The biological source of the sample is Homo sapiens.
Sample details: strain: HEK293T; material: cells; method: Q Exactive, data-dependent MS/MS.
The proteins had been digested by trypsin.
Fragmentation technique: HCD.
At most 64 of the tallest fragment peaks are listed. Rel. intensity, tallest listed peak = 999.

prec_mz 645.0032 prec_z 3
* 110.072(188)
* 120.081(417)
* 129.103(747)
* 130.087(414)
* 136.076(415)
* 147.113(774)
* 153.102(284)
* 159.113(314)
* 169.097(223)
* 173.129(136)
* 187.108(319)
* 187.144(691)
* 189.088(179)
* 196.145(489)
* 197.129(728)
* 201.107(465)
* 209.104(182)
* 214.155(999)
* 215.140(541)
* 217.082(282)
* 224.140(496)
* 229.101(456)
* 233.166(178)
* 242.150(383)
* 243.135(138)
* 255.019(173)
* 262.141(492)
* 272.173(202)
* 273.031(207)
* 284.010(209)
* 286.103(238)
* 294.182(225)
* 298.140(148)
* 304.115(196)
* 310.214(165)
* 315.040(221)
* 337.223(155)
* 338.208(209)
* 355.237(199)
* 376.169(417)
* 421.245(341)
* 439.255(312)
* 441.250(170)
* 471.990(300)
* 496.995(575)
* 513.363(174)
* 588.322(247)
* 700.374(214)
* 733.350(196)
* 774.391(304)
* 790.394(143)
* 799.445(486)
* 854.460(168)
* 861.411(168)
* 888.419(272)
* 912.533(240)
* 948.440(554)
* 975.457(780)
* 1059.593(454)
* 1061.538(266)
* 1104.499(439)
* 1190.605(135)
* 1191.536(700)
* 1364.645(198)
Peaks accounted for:
y1-H2O	129.10
y1-NH3	130.09
y1	147.11
a2	214.16
b2-H2O	224.14
b2	242.15
y2	262.14
internal SSE-H2O	286.10
internal SSE	304.12
b3-H2O	337.22
b3-NH3	338.21
b3	355.24
b4-NH3	439.26
y6	733.35
b8-H2O	854.46
y7	861.41
y8	948.44
y9	1061.54
y12	1364.65
Proposed sequence: QLLTLSSELSQARDEN[Deamidated]K
Estimated probability: 0.99
Formula: C80H137N23O32
Mass error: +4.0 ppm
Intensity explained: 33%
Bond coverage: 9 of 16
From protein: Ezrin (EZR, P15311)
Location: 530-546
Organism: Homo sapiens
Observed mass: 1931.988 Da
Order not shown by the fragments: Q1-L2, T4-L5, S6-E8, A12-E15